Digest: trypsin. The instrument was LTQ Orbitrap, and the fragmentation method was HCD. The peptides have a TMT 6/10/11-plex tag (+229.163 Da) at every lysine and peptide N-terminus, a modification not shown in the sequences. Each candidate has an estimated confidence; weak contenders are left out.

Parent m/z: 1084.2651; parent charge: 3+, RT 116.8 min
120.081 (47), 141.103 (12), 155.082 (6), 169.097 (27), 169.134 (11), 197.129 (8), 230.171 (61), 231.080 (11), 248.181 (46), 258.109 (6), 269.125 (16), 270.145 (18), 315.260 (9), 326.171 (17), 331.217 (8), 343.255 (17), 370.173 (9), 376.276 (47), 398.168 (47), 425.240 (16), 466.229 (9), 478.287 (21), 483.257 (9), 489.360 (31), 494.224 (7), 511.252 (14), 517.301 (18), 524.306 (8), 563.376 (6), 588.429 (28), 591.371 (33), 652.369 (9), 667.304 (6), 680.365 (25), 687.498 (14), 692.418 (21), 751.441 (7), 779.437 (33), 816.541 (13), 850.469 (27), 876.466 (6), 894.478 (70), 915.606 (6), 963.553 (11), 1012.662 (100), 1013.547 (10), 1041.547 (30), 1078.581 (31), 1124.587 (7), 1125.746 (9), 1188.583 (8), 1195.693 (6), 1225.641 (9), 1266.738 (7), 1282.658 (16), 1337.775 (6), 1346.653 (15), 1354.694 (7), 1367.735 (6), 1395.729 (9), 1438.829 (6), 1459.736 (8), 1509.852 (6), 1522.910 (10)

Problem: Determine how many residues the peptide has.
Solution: A total of 26 residues.

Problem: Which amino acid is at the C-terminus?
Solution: K (lysine).

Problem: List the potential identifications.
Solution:
1. TFITSDFM(+15.99)TGIPATPGNEIPVEVVLK (confidence 0.99)

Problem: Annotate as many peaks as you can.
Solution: 376.28: y1, 489.36: y2, 588.43: y3, 687.50: y4, 816.54: y5, 915.61: y6, 1012.66: y7, 1125.75: y8, 563.38: y8^2, 1522.91: y12, 331.22: b1, 478.29: b2, 591.37: b3, 692.42: b4, 894.48: b6, 1041.55: b7, 1188.58: b8, 1346.65: b10, 1459.74: b11, 876.47: b6-H2O, 1124.59: b8-CH4SO, 1282.66: b10-CH4SO, 1395.73: b11-CH4SO, 1013.55: a7, 1078.58: p-NH3^3, 141.10: int(PA-CO), 155.08: int(PG), 169.10: int(PA), 169.13: int(PV-CO), 197.13: int(PV), 269.13: int(PGN), 270.15: int(PAT), 326.17: int(PVE), 370.17: int(TPGN), 398.17: int(PGNE), 425.24: int(PVEV), 511.25: int(PGNEI), 524.31: int(PVEVV), 120.08: Imm-F, 230.17: tag ion

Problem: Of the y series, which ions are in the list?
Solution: y1, y2, y3, y4, y5, y6, y7, y8 and y12.

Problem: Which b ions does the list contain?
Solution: b1, b2, b3, b4, b6, b7, b8, b10 and b11.

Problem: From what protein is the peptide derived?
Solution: GMP synthase [glutamine-hydrolyzing] (GMPS, P49915), residues 639 to 664.